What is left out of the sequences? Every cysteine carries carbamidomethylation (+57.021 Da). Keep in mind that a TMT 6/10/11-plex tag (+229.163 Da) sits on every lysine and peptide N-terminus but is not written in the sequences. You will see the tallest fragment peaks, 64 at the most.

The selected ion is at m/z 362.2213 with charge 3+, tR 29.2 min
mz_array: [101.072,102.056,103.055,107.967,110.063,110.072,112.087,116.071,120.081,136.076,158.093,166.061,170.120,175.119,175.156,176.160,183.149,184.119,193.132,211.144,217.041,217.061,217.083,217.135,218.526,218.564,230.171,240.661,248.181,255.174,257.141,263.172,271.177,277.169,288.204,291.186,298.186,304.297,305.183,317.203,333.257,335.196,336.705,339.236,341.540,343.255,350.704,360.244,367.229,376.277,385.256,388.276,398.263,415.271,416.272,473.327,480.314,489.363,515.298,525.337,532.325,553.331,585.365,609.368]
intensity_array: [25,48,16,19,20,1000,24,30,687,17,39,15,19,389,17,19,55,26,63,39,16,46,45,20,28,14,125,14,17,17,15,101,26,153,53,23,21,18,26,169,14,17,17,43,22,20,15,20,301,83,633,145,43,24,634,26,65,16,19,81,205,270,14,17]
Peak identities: 110.07 -> immonium H | 112.09 -> immonium R-NH3 | 120.08 -> immonium F | 158.09 -> y1-NH3 | 175.12 -> y1 | 183.15 -> int(PL-CO) | 193.13 -> y3(2+) | 211.14 -> int(PL) | 230.17 -> cleaved tag | 271.18 -> y2-NH3 | 277.17 -> b3(2+) | 288.20 -> y2 | 317.20 -> b1 | 335.20 -> y5(2+) | 350.70 -> b4(2+) | 385.26 -> y3 | 388.28 -> a2 | 398.26 -> b2-H2O | 416.27 -> b2 | 515.30 -> y4-NH3 | 525.34 -> a3 | 532.33 -> y4 | 553.33 -> b3
Likeliest peptide: SVHFPLR
Match probability: 0.99
Modifications: only the fixed ones
Theoretical neutral mass: 1083.6392 Da
Intensity explained: 78%
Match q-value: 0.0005

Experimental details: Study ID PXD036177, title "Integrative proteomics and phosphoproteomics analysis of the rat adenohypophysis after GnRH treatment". Sampled organism(s): Rattus norvegicus. Sample conditions: material: adenohypophysis; multiplexed conditions: negative control and GnRH (gonadorelin) treated. Protein cleavage by trypsin. Note that the data were acquired on Q Exactive HF with HCD fragmentation.